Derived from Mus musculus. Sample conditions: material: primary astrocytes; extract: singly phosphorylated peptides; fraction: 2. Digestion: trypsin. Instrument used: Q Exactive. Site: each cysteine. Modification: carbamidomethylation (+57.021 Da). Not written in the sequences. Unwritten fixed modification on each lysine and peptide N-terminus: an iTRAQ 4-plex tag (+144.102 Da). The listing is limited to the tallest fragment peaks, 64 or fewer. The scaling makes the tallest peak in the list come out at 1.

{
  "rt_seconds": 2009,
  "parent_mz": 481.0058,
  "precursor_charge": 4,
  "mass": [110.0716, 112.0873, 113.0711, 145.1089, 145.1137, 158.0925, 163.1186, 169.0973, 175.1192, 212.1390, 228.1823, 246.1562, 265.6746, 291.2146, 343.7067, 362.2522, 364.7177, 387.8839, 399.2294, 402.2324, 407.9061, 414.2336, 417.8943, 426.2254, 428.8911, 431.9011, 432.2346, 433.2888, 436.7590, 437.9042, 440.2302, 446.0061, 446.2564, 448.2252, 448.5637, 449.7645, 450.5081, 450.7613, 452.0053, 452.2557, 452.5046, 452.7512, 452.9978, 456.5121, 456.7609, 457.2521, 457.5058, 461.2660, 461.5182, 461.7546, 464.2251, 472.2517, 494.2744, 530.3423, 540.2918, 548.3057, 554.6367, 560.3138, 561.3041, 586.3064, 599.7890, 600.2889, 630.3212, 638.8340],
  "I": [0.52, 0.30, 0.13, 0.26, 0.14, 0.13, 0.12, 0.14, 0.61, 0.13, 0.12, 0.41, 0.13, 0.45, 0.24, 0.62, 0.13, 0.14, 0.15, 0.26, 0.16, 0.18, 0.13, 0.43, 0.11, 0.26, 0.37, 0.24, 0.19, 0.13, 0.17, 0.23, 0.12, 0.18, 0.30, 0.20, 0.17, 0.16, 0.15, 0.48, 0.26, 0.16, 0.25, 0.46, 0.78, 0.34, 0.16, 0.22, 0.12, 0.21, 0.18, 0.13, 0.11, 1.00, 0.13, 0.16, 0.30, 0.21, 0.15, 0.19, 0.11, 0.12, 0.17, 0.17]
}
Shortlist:
1) SSRPRS(ph)QPRDPAAK, more likely than not, 75%
2) S(ph)SRPRSQPRDPAAK, less likely, 15%
3) SS(ph)RPRSQPRDPAAK, less likely, 10%
Protein: DNA (cytosine-5)-methyltransferase 1 (Dnmt1, P13864)
Peak labels (top candidate):
291.2146,y1
362.2522,y2
433.2888,y3
530.3423,y4
265.6746,y4 2+
449.7645,y7 2+
364.7177,b5 2+
548.3057,y9-H3PO4 2+
399.2294,b6-H3PO4 2+
456.5121,precursor-H3PO4 4+
112.0873,R-NH3 immonium
145.1089,cleaved tag
456.7609,precursor-H3PO4 4+ 13C